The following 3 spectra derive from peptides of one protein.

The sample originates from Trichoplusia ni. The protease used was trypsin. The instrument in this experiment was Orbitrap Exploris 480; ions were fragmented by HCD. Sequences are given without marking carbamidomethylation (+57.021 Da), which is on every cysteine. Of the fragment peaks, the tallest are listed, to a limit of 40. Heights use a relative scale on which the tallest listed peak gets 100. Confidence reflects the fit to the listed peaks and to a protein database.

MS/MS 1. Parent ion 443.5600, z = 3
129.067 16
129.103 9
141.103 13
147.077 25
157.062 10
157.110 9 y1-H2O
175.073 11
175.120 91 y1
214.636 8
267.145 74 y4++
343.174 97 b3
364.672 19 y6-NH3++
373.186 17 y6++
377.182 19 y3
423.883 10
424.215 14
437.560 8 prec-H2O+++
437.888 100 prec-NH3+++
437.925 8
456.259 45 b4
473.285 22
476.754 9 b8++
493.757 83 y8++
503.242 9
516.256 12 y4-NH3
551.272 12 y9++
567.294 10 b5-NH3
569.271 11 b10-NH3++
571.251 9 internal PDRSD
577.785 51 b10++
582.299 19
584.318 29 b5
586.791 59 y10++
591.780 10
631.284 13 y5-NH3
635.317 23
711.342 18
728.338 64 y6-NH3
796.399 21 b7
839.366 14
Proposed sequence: RADIQPDRSDR
Reliability: 99%
Alternative assignments: n/a

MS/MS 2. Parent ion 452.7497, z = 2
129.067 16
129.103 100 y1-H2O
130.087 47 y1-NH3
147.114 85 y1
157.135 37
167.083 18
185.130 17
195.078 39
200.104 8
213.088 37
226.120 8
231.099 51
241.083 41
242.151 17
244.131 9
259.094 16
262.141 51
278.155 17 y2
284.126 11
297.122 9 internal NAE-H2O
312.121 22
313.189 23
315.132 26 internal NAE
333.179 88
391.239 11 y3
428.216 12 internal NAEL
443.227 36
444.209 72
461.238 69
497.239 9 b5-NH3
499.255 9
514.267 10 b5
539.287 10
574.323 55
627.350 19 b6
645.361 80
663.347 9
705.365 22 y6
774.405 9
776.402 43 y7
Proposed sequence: KANAELMK
Reliability: 99%
Alternative assignments: n/a

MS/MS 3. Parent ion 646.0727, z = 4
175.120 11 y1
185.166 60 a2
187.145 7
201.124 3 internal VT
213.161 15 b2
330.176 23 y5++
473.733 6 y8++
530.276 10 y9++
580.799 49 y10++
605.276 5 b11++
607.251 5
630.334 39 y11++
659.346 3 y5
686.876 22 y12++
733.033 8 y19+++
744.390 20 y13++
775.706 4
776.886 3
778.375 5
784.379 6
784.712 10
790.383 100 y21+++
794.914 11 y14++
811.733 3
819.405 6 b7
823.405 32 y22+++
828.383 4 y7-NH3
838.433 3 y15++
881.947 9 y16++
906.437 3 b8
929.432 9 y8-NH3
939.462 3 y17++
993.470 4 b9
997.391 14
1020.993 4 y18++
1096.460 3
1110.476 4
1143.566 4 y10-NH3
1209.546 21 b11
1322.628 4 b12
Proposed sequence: LVGDRYDSSTDLVTITADRCPAR
Reliability: 99%
Alternative assignments: n/a

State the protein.
28S ribosomal protein S35, mitochondrial (LOC113508990, A0A7E5X5V2).

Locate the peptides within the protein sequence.
RADIQPDRSDR (61-71), KANAELMK (112-119), LVGDRYDSSTDLVTITADRCPAR (205-227).

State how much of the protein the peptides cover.
Of 343 residues, they cover 42 (12%).